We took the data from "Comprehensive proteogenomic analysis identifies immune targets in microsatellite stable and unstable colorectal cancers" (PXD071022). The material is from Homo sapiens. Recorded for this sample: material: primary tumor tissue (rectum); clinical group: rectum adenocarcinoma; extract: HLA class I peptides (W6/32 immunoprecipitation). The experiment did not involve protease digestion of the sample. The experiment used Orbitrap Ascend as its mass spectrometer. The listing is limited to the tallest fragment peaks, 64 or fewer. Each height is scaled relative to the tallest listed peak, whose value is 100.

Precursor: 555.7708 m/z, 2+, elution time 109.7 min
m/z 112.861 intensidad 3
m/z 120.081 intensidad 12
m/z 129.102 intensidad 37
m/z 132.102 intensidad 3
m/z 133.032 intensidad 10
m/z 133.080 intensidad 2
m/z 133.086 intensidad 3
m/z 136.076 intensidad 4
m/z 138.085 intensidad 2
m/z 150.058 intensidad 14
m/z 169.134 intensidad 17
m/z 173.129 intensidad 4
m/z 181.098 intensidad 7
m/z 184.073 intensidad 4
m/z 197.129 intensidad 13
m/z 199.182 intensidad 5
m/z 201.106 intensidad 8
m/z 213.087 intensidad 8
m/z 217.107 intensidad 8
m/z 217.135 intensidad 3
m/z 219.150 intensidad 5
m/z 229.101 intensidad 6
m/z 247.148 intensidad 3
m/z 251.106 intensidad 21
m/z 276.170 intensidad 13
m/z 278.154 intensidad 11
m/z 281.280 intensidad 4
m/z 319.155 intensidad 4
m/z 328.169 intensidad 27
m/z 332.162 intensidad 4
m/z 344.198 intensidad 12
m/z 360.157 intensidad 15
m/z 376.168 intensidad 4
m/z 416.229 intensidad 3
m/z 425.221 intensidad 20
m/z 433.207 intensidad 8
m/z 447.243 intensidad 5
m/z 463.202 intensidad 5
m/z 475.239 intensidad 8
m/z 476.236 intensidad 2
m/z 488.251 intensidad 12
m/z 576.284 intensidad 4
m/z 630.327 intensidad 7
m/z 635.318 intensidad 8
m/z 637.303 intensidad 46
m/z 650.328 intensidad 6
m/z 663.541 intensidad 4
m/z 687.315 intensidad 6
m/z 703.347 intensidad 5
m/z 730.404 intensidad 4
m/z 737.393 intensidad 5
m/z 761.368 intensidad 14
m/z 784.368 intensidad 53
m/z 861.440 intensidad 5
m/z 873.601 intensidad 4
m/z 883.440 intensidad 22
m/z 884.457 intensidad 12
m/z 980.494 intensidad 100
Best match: MPFSIGQVTM, 90%
PTMs: none; Calculated mass: 1109.5249 Da; Share of listed intensity explained: 15%; Bond coverage: 7 of 9; Species: Homo sapiens; Order taken from the database: M1-P2, G6-Q7
Fragment ions:
  120.08 imm. F
  150.06 y1+
  201.11 a2+
  229.10 b2+
  251.11 y2+
  332.16 y3-H2O+
  376.17 b3+
  463.20 b4+
  576.28 b5+
  630.33 y6-H2O+
  761.37 b7+
Likely also present: MPVFPDFKM (2+, m/z 556.27): y2+ 278.15, b3+ 328.17, y3+ 425.22, b4+ 475.24, y5+ 637.30, b6+ 687.32, y6+ 784.37, y7+ 883.44, y8+ 980.49